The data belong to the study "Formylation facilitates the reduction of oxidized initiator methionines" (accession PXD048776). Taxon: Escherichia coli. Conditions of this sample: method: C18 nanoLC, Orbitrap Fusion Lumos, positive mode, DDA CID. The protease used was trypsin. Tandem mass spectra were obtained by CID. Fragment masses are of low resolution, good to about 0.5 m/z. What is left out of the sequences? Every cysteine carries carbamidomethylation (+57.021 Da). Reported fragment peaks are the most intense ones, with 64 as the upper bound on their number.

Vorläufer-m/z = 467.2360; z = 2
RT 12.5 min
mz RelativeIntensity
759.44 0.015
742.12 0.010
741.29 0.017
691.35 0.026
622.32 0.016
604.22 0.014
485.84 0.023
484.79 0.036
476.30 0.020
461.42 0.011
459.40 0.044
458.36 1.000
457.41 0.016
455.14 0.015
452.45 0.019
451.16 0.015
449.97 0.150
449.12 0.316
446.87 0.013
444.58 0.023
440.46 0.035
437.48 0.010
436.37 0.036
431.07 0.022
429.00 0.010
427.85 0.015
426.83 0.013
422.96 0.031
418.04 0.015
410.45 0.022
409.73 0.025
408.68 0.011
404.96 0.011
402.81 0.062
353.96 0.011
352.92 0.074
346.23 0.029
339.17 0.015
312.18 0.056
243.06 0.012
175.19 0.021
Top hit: EINQHHR
Probability: 99%
Mods: none
Chemical formula: C38H60N16O12
Error: -0.2 ppm
Matched intensity: 65%
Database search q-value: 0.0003
Taxon: Escherichia coli
Annotated peaks: 175.19 = y1 | 312.18 = y2 | 449.12 = y3 | 691.35 = y5 | 346.23 = y5²⁺ | 402.81 = y6²⁺ | 458.36 = precursor-H2O²⁺